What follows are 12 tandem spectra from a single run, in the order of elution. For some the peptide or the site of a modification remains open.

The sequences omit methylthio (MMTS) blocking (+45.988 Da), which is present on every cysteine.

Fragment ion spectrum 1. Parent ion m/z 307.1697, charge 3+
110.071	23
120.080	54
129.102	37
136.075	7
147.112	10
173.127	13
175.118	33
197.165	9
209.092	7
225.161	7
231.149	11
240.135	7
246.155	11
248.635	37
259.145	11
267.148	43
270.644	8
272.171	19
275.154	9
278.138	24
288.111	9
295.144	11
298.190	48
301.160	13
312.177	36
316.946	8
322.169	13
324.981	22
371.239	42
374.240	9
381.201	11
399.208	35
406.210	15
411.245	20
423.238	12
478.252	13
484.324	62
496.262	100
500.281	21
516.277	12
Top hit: KFFPSHR with an M+1 precursor
Match confidence: 99%
Theoretical neutral mass: 917.4872 Da | Share of listed intensity explained: 51%
Interpreted peaks:
110.071	23	Imm-H
120.080	54	Imm-F
129.102	37	?
136.075	7	?
147.112	10	?
173.127	13	?
175.118	33	y1
197.165	9	?
209.092	7	?
225.161	7	?
231.149	11	?
240.135	7	?
246.155	11	?
248.635	37	y4++
259.145	11	b2-NH3
267.148	43	internal-FF-CO
270.644	8	?
272.171	19	?
275.154	9	?
278.138	24	?
288.111	9	?
295.144	11	internal-FF
298.190	48	?
301.160	13	p-NH3+++
312.177	36	y2
316.946	8	?
322.169	13	y5++
324.981	22	?
371.239	42	?
374.240	9	?
381.201	11	y3-H2O
399.208	35	y3
406.210	15	b3-NH3
411.245	20	?
423.238	12	b3
478.252	13	y4-H2O
484.324	62	?
496.262	100	y4
500.281	21	?
516.277	12	?

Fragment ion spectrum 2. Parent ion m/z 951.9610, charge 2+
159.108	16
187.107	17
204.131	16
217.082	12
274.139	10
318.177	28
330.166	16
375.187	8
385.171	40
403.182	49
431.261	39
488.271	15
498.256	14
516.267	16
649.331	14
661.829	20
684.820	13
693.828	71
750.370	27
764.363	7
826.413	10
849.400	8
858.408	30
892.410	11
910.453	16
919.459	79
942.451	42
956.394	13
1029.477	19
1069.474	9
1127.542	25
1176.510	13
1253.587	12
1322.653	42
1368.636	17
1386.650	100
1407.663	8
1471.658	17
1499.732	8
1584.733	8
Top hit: VDSTIPFEFMM[+15.9949]LVNDK with an M+1 precursor
Match confidence: 20%
Could also be: VDSTIPFEFM[+15.9949]MLVNDK with an M+1 precursor [15%]
Interpreted peaks under the best match:
159.108	16	?
187.107	17	a2
204.131	16	?
217.082	12	?
274.139	10	a3
318.177	28	?
330.166	16	?
375.187	8	a4
385.171	40	b4-H2O
403.182	49	b4
431.261	39	?
488.271	15	a5
498.256	14	b5-H2O
516.267	16	b5
649.331	14	?
661.829	20	y11-CH4SO++
684.820	13	y11-H2O++
693.828	71	y11++
750.370	27	y12++
764.363	7	?
826.413	10	?
849.400	8	?
858.408	30	?
892.410	11	?
910.453	16	?
919.459	79	p-CH4SO++
942.451	42	p-H2O++
956.394	13	?
1029.477	19	?
1069.474	9	?
1127.542	25	?
1176.510	13	?
1253.587	12	?
1322.653	42	y11-CH4SO
1368.636	17	y11-H2O
1386.650	100	y11
1407.663	8	?
1471.658	17	?
1499.732	8	y12
1584.733	8	?

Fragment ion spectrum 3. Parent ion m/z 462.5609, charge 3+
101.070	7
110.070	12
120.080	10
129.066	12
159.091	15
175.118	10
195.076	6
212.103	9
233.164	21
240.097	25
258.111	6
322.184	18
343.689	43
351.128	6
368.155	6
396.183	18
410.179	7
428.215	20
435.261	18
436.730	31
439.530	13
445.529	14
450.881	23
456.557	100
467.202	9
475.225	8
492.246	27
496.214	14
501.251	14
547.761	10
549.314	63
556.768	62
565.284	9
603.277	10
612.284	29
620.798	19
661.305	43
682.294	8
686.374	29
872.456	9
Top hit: no confident match

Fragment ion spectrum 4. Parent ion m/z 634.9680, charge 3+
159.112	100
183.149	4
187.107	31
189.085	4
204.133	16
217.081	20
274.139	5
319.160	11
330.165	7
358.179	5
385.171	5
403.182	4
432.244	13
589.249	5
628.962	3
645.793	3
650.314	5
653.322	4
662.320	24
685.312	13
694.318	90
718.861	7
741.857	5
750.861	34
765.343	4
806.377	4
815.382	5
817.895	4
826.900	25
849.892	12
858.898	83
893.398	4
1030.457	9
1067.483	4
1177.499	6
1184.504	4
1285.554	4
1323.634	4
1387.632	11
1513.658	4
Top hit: unidentified

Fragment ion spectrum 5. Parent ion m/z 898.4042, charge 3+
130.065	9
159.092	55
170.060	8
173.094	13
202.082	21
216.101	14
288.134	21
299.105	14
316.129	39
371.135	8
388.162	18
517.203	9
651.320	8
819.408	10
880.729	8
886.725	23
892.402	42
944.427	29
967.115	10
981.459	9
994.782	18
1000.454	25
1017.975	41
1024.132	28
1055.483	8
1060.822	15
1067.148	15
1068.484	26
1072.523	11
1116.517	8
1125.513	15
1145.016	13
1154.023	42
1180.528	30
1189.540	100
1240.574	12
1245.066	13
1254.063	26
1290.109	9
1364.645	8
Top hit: WEAGNTFTCSVLHEGLHNHHTEK
Match confidence: 90%
Theoretical neutral mass: 2692.1911 Da | Share of listed intensity explained: 64%
Interpreted peaks:
130.065	9	?
159.092	55	Imm-W
170.060	8	?
173.094	13	?
202.082	21	?
216.101	14	?
288.134	21	a2
299.105	14	?
316.129	39	b2
371.135	8	?
388.162	18	?
517.203	9	?
651.320	8	y5
819.408	10	y14++
880.729	8	?
886.725	23	?
892.402	42	p-H2O+++
944.427	29	y16++
967.115	10	?
981.459	9	?
994.782	18	?
1000.454	25	?
1017.975	41	y17++
1024.132	28	?
1055.483	8	?
1060.822	15	?
1067.148	15	?
1068.484	26	y18++
1072.523	11	y9
1116.517	8	y19-H2O++
1125.513	15	y19++
1145.016	13	y20-H2O++
1154.023	42	y20++
1180.528	30	y21-H2O++
1189.540	100	y21++
1240.574	12	?
1245.066	13	y22-H2O++
1254.063	26	y22++
1290.109	9	?
1364.645	8	?

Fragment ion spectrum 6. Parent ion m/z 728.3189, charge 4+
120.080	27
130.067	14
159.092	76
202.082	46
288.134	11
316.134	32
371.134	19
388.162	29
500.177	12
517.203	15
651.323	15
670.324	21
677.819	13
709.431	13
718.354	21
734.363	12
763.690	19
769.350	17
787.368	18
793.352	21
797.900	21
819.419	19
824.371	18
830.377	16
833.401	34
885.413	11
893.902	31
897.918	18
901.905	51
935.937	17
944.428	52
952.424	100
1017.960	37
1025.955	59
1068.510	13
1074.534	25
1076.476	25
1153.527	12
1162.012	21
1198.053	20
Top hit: SNWEAGNTFTCSVLH[+15.9949]EGLHNHHTEK
Match confidence: 15%
Could also be: SNWEAGNTFTCSVLHEGLH[+15.9949]NHHTEK [15%]
Interpreted peaks under the best match:
120.080	27	Imm-F
130.067	14	y2-NH3++
159.092	76	Imm-W
202.082	46	b2
288.134	11	?
316.134	32	?
371.134	19	b3-NH3
388.162	29	b3
500.177	12	b4-NH3
517.203	15	b4
651.323	15	y5
670.324	21	?
677.819	13	y11++
709.431	13	?
718.354	21	?
734.363	12	y12++
763.690	19	?
769.350	17	?
787.368	18	?
793.352	21	?
797.900	21	?
819.419	19	?
824.371	18	?
830.377	16	?
833.401	34	?
885.413	11	y7-NH3
893.902	31	?
897.918	18	?
901.905	51	y15++
935.937	17	?
944.428	52	?
952.424	100	y16++
1017.960	37	?
1025.955	59	y17++
1068.510	13	?
1074.534	25	?
1076.476	25	y18++
1153.527	12	y20-NH3++
1162.012	21	y20++
1198.053	20	?

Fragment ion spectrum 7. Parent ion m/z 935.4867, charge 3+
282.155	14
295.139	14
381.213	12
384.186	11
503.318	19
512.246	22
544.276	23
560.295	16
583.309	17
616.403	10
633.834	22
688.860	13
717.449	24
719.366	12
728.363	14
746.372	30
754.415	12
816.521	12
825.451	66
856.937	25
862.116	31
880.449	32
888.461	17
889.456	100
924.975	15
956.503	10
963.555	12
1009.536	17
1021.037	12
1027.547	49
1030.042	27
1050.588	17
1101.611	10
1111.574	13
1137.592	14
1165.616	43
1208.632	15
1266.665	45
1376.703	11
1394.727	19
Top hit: no confident match

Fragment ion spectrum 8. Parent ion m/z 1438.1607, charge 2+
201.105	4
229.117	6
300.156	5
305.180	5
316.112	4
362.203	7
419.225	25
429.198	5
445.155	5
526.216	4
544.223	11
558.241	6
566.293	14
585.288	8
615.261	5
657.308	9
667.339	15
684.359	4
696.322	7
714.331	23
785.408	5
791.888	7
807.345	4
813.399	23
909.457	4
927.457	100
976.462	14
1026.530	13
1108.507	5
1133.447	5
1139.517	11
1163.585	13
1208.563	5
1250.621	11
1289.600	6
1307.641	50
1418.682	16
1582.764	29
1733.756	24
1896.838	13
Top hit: VEAEDLGVYFCSQ[+0.9840]VTHVPWTFGGGTK with an M+1 precursor
Match confidence: 75%
Could also be: VEAEDLGVYFCSQVTHVPWTFGGGTK with an M+2 precursor [15%]
Interpreted peaks under the best match:
201.105	4	?
229.117	6	b2
300.156	5	b3
305.180	5	y3
316.112	4	internal-AED
362.203	7	y4
419.225	25	y5
429.198	5	b4
445.155	5	internal-EAED
526.216	4	b5-H2O
544.223	11	b5
558.241	6	?
566.293	14	y6
585.288	8	?
615.261	5	?
657.308	9	b6
667.339	15	y7
684.359	4	?
696.322	7	b7-H2O
714.331	23	b7
785.408	5	a8
791.888	7	?
807.345	4	?
813.399	23	b8
909.457	4	?
927.457	100	?
976.462	14	b9
1026.530	13	?
1108.507	5	?
1133.447	5	?
1139.517	11	?
1163.585	13	?
1208.563	5	?
1250.621	11	?
1289.600	6	?
1307.641	50	?
1418.682	16	?
1582.764	29	?
1733.756	24	?
1896.838	13	?

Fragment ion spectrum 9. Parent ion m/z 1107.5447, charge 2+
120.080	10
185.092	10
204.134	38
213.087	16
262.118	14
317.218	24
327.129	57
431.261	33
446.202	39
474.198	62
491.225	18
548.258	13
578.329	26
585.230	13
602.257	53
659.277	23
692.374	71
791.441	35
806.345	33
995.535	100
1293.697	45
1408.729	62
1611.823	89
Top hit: DPNFQGFNGQIGFVNFNIGK with an M+1 precursor
Match confidence: 99%
Theoretical neutral mass: 2212.0702 Da | Share of listed intensity explained: 89%
Interpreted peaks:
120.080	10	Imm-F
185.092	10	a2
204.134	38	y2
213.087	16	b2
262.118	14	internal-NF
317.218	24	y3
327.129	57	b3
431.261	33	y4
446.202	39	a4
474.198	62	b4
491.225	18	?
548.258	13	?
578.329	26	y5
585.230	13	b5-NH3
602.257	53	b5
659.277	23	b6
692.374	71	y6
791.441	35	y7
806.345	33	b7
995.535	100	y9
1293.697	45	y12
1408.729	62	?
1611.823	89	y15

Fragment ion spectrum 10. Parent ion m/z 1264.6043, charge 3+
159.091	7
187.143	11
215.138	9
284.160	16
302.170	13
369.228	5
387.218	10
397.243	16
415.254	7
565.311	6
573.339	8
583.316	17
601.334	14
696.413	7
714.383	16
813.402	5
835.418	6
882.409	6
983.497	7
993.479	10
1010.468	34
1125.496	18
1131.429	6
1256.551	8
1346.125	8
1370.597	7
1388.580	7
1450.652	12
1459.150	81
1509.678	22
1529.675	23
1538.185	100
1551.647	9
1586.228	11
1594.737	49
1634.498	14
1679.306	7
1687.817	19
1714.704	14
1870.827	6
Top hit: TLSLWLGTPEGGILHMPTYSYTNM[+15.9949]NGGGNTNYWK with an M+2 precursor
Match confidence: 35%
Could also be: TLSLWLGTPEGGILHM[+15.9949]PTYSYTNMNGGGNTNYWK with an M+2 precursor [15%]
Interpreted peaks under the best match:
159.091	7	Imm-W
187.143	11	a2
215.138	9	b2
284.160	16	b3-H2O
302.170	13	b3
369.228	5	?
387.218	10	?
397.243	16	b4-H2O
415.254	7	b4
565.311	6	?
573.339	8	a5
583.316	17	?
601.334	14	b5
696.413	7	b6-H2O
714.383	16	?
813.402	5	?
835.418	6	?
882.409	6	y7
983.497	7	?
993.479	10	?
1010.468	34	?
1125.496	18	?
1131.429	6	?
1256.551	8	?
1346.125	8	?
1370.597	7	?
1388.580	7	?
1450.652	12	?
1459.150	81	?
1509.678	22	?
1529.675	23	y28-H2O++
1538.185	100	?
1551.647	9	?
1586.228	11	y29-H2O++
1594.737	49	?
1634.498	14	?
1679.306	7	?
1687.817	19	?
1714.704	14	?
1870.827	6	?

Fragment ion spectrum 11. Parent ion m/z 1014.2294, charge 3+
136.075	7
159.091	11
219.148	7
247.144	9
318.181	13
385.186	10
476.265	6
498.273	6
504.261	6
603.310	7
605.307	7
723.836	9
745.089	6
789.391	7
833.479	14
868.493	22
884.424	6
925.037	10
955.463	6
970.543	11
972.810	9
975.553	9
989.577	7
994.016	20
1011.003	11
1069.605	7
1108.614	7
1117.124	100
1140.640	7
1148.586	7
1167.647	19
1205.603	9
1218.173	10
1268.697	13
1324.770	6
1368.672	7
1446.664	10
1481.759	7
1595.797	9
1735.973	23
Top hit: FVAWTTTPWTLPSNLALAVHPDLVYVK with an M+1 precursor
Match confidence: 90%
Theoretical neutral mass: 3038.6270 Da | Share of listed intensity explained: 73%
Interpreted peaks:
136.075	7	Imm-Y
159.091	11	Imm-W
219.148	7	a2
247.144	9	b2
318.181	13	b3
385.186	10	internal-TPW
476.265	6	a4
498.273	6	internal-PWTL
504.261	6	b4
603.310	7	?
605.307	7	b5
723.836	9	?
745.089	6	?
789.391	7	b7-H2O
833.479	14	y7
868.493	22	y16++
884.424	6	?
925.037	10	y17++
955.463	6	?
970.543	11	y8
972.810	9	?
975.553	9	y18++
989.577	7	?
994.016	20	?
1011.003	11	?
1069.605	7	y9
1108.614	7	y20-NH3++
1117.124	100	y20++
1140.640	7	y10
1148.586	7	?
1167.647	19	y21++
1205.603	9	?
1218.173	10	y22++
1268.697	13	y23++
1324.770	6	y12
1368.672	7	?
1446.664	10	?
1481.759	7	?
1595.797	9	?
1735.973	23	y16

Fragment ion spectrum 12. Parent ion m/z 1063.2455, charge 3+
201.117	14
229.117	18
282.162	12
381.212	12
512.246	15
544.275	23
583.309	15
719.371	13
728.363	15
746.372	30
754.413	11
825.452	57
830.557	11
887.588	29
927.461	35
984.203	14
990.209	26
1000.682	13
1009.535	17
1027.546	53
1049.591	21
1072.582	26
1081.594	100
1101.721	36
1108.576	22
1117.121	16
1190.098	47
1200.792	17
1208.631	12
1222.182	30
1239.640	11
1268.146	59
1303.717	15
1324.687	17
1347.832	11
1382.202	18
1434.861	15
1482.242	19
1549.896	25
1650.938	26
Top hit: unknown

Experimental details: enzyme=trypsin. Recorded on LTQ Orbitrap Elite.